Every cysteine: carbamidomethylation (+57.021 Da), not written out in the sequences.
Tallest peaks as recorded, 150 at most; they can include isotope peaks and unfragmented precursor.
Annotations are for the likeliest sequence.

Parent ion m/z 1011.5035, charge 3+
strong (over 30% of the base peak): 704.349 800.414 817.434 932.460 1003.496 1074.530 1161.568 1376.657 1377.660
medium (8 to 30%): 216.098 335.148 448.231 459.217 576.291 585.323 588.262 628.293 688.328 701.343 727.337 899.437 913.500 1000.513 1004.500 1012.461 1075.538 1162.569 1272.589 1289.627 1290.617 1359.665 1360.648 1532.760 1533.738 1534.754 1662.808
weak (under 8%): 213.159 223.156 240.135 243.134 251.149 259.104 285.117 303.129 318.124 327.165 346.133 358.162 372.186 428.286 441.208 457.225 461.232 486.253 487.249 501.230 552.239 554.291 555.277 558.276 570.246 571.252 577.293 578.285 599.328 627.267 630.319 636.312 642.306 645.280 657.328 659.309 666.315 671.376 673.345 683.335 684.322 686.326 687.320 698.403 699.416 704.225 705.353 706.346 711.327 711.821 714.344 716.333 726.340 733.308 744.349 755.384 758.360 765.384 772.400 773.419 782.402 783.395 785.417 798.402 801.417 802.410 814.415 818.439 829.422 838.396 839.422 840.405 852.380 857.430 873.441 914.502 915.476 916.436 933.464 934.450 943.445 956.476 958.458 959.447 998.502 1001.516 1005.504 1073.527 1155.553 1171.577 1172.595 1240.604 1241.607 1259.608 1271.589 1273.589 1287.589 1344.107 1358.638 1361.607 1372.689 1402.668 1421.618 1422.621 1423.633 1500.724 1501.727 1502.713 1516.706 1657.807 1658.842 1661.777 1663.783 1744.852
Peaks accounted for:
m/z 335.148: y2 +CR
m/z 448.231: y3 +I
m/z 576.291: y4 +Q
m/z 704.349: y5 +Q
m/z 817.434: y6 +I
m/z 932.460: y7 +D
m/z 1003.496: y8 +A
m/z 1074.530: y9 +A
m/z 1161.568: y10 +S
m/z 1289.627: y11 +Q
m/z 1376.657: y12 +S
m/z 1532.760: y14 +GV
m/z 1661.777: y15 +E
m/z 216.098: b2 +SQ
m/z 459.217: b4 +KD
m/z 588.262: b5 +E
m/z 701.343: b6 +L
m/z 800.414: b7 +V
m/z 913.500: b8 +L
m/z 1171.577: b11 +SGN
m/z 318.124: y2-NH3
m/z 687.320: y5-NH3
m/z 1272.589: y11-NH3
m/z 636.312: y11-H2O++
m/z 1358.638: y12-H2O
m/z 758.360: y14-NH3++
m/z 327.165: b3-NH3
m/z 441.208: b4-H2O
m/z 570.246: b5-H2O
m/z 683.335: b6-H2O
m/z 684.322: b6-NH3
m/z 782.402: b7-H2O
m/z 783.395: b7-NH3
m/z 1240.604: b12-H2O
m/z 673.345: a6
m/z 213.159: internal-LV
m/z 243.134: internal-EL
m/z 259.104: internal-SGN
m/z 285.117: internal-SQS-H2O
m/z 303.129: internal-SQS
m/z 346.133: internal-SGNS
m/z 358.162: internal-DEL
m/z 372.186: internal-QKD
m/z 457.225: internal-DELV
m/z 486.253: internal-KDEL
m/z 501.230: internal-QKDE
m/z 571.252: b5-H2O M+1
m/z 577.293: y4 M+1
m/z 705.353: y5 M+1
m/z 801.417: b7 M+1
m/z 818.439: y6 M+1
m/z 914.502: b8 M+1
m/z 933.464: y7 M+1
m/z 1004.500: y8 M+1
m/z 1005.504: y8 M+2
m/z 1075.538: y9 M+1
m/z 1162.569: y10 M+1
m/z 1241.607: b12-H2O M+1
m/z 1273.589: y11-NH3 M+1
m/z 1377.660: y12 M+1
Proposed peptides:
1. SQKDELVLSGNSLEGVSQSAADIQQICR [99%]
Modified residues: only the fixed ones
Calculated monoisotopic mass: 3031.4880 Da
Mass error: +0.2 ppm
Bond coverage: 20 of 27
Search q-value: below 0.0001
Taxon: Sordaria macrospora
Neutral mass: 3031.489 Da
Stretches of unproven order: S1-Q2, K3-D4, S9-N11, S12-L13, G15-V16, C27-R28

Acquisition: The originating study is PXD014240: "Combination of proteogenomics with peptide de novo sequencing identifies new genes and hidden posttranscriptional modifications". Sample: Sordaria macrospora. Experimental condition: strain: R19027 (wild type); genotype: wild type; genome: PRJNA391581; material: mycelium; time: 7 days; medium: BMM liquid medium; method: trypsin digestion, pH 8. The proteins underwent trypsin digestion.